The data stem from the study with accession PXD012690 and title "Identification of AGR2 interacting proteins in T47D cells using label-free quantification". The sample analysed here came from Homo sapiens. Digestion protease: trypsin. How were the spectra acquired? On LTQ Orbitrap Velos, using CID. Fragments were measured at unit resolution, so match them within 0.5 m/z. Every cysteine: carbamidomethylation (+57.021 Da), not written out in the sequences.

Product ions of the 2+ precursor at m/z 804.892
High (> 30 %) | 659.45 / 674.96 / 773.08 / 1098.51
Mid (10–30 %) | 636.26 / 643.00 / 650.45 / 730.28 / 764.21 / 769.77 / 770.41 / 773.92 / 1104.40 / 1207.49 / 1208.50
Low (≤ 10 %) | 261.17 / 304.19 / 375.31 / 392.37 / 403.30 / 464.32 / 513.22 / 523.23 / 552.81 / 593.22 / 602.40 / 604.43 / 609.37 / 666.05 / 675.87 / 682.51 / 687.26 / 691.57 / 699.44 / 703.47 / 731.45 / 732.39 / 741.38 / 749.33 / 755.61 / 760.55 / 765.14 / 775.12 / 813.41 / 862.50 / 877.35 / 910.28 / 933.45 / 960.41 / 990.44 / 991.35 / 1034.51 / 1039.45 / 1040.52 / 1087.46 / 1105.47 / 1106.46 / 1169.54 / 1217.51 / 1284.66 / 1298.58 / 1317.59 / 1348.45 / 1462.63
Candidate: FIMLNLM(+15.99)HETTDK - secure
Formula: C70H113N17O22S2 | Explained intensity: 24% | Source protein: Anterior gradient protein 3 (AGR3, Q8TD06) | Residues: 95-107 | Observed mass: 1607.769 Da | Residues whose order the peaks leave open: F1-I2, T10-D12
Explained peaks: y11++ (674.96), y9 (1104.40), y6 (730.28), y7 (877.35), y9 13C (1105.47), y11 (1348.45), y10++ (609.37), y8 (990.44), b7-NH3 (862.50), y9-NH3 (1087.46), b6 (732.39), y10 (1217.51), b5-NH3 (602.40), y8 13C (991.35), y5 (593.22), b2 (261.17), b12 (1462.63), y9++ (552.81), y4 (464.32)